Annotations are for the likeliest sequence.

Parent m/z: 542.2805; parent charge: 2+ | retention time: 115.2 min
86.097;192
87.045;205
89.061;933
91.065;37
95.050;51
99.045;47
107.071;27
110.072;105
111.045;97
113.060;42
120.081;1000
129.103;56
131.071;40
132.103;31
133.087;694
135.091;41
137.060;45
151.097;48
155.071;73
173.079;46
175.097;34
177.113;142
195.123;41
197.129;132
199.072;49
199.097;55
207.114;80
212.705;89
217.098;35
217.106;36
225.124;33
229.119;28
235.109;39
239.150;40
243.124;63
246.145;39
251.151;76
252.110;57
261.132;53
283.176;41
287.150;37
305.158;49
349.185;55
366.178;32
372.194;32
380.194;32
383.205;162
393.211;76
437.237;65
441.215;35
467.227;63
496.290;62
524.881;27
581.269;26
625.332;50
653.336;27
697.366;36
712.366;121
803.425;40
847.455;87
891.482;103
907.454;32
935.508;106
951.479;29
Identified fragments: 132.10 = y1 +L, 246.15 = y2 +N, 383.21 = y3 +H, 496.29 = y4 +I, 625.33 = y5 +E, 712.37 = y6 +S, 225.12 = b2 +[Gln->pyro-Glu]-QL, 372.19 = b3 +F, 229.12 = y2-NH3, 366.18 = y3-NH3, 207.11 = b2-H2O, 441.22 = b4-H2O, 197.13 = a2, 380.19 = internal EIH, 467.23 = internal SEIH, 86.10 = Imm-L/I, 110.07 = Imm-H, 120.08 = Imm-F
Interpretation: [Gln->pyro-Glu]-QLFSEIHNL
Match probability: 0.99
PTMs: cyclisation to pyroglutamate on the N-terminus
Elemental formula: C50H74N12O15
Mass error: +6.3 ppm
Explained intensity: 35%
Cleavages seen: 7 of 8
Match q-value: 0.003
Protein match: CDK5 regulatory subunit-associated protein 2 (CDK5RAP2, Q96SN8)
Residues: 1222-1230
Observed mass: 1082.546 Da

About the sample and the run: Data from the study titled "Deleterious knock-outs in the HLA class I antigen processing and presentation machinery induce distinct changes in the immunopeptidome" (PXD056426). This sample is of Homo sapiens origin. Experimental condition: strain: HAP1; material: cultured cells; extract: HLA class I immunopeptides (W6/32 immunoprecipitation). The peptides were not produced by a protease digestion step. Acquisition details: instrument Q Exactive HF, fragmentation HCD.